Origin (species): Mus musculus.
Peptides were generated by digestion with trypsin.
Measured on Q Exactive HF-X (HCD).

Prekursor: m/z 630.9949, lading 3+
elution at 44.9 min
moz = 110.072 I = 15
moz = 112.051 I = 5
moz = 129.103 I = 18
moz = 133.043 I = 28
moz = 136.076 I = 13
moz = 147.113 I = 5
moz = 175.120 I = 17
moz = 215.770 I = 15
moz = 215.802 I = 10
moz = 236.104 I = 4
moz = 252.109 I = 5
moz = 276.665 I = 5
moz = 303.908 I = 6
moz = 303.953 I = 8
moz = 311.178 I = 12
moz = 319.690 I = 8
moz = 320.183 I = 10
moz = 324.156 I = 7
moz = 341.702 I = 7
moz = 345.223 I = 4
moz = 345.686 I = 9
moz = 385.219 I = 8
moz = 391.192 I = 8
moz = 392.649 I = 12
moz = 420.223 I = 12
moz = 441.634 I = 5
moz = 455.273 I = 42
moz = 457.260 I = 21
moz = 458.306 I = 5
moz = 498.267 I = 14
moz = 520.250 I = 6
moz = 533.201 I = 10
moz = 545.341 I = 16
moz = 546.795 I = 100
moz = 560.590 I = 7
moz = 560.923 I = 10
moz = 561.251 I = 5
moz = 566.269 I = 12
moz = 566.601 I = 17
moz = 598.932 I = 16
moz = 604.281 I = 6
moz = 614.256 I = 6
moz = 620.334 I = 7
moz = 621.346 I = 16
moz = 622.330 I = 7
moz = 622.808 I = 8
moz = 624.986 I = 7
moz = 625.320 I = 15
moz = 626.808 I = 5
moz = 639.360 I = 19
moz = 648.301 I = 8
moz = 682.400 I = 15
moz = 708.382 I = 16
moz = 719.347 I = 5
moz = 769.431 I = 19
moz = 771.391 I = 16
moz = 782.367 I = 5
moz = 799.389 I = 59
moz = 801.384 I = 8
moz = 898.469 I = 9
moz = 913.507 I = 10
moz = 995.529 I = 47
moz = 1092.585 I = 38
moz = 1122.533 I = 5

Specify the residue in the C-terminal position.
Arginine, symbol R.

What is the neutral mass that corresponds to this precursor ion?
1889.963 Da; that is (m/z − 1.00728) times 3.

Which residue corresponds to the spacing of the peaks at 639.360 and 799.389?
Peak-to-peak difference 160.029; matches cysteine (C) with carbamidomethylation, residue mass 160.031.

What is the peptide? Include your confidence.
* RVAQPSC[Carbamidomethyl]PPESHSLGLR (near certain)

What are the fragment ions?
Imm-H (110.072); Imm-C(cam) (133.043); y1 (175.120); b5++ (276.665); b6-H2O++ (311.178); b6++ (320.183); internal-PPE (324.156); y6++ (341.702); y3 (345.223); y7++ (385.219); b7-H2O++ (391.192); b4 (455.273); y4 (458.306); y9++ (498.267); y5 (545.341); y10++ (546.795); b6-H2O (621.346); b6-NH3 (622.330); precursor-H2O+++ (624.986); precursor-NH3+++ (625.320); y11++ (626.808); b6 (639.360); y6 (682.400); y7 (769.431); a7 (771.391); b7-NH3 (782.367); b7 (799.389); y8 (898.469); y9 (995.529); y10 (1092.585); b10 (1122.533)